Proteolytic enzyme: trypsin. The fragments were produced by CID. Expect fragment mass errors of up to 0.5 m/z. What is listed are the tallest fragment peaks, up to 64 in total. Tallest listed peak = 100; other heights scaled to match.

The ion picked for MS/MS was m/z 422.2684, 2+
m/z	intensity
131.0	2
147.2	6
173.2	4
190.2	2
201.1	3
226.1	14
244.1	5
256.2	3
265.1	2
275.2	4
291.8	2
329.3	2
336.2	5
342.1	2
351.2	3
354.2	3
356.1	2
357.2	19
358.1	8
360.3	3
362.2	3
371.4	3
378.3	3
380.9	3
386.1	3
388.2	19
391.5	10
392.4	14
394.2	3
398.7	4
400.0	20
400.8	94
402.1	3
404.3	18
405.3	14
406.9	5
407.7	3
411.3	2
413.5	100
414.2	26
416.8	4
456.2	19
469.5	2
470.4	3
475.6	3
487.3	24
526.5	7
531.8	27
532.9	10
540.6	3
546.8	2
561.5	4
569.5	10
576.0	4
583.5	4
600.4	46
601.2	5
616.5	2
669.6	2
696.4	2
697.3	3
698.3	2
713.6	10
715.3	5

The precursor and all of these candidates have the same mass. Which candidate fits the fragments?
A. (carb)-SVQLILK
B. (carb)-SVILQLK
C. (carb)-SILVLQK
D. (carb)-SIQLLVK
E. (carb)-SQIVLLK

C fits best.

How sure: 90%
Interpreted peaks: {"413.5": "parent-H2O^2+", "600.4": "y5", "487.3": "y4", "456.2": "b4", "388.2": "y3", "357.2": "b3", "226.1": "b2-H2O", "569.5": "b5", "713.6": "y6", "147.2": "y1", "275.2": "y2", "131.0": "b1", "329.3": "a3"}